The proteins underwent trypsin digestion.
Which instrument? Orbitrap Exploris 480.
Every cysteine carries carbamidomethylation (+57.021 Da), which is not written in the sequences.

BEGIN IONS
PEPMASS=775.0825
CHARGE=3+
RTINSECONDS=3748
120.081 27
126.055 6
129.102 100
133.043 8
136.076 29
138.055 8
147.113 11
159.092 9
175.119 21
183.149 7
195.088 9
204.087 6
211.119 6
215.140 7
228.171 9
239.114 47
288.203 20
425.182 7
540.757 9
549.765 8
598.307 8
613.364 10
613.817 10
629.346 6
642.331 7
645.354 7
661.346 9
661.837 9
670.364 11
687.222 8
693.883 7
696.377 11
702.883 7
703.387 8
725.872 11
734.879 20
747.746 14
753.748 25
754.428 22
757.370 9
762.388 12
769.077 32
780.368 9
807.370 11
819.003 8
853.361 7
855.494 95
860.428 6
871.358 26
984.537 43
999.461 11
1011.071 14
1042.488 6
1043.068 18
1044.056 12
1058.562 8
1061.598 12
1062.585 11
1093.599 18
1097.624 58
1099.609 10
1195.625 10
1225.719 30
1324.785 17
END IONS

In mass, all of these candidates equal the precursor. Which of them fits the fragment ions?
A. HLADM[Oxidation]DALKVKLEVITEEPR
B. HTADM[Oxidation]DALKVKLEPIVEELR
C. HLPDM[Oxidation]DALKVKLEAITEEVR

Pick B, HTADM[Oxidation]DALKVKLEPIVEELR. The counts of b and y ions that match are 2 for A, 20 for B and 2 for C.

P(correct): 0.99
Assigned peaks: y(1) = 175.119; y(2) = 288.203; y(5) = 645.354; y(7) = 855.494; y(8) = 984.537; y(9) = 1097.624; y(10) = 1225.719; y(10)++ = 613.364; y(11) = 1324.785; y(14)++ = 819.003; y(18)++ = 1043.068; y(19)++ = 1093.599; b(2) = 239.114; b(4) = 425.182; b(8) = 871.358; b(9) = 999.461; b(10)++ = 549.765; b(11)++ = 613.817; b(12)++ = 670.364; b(13)++ = 734.879; y(18)-CH4SO++ = 1011.071; y(19)-CH4SO++ = 1061.598; b(4)-H2O++ = 204.087; b(8)-H2O = 853.361; b(10)-H2O++ = 540.757; b(12)-H2O++ = 661.346; b(12)-NH3++ = 661.837; b(13)-H2O++ = 725.872; a(2) = 211.119; p-CH4SO+++ = 753.748; p-H2O+++ = 769.077; KV internal = 228.171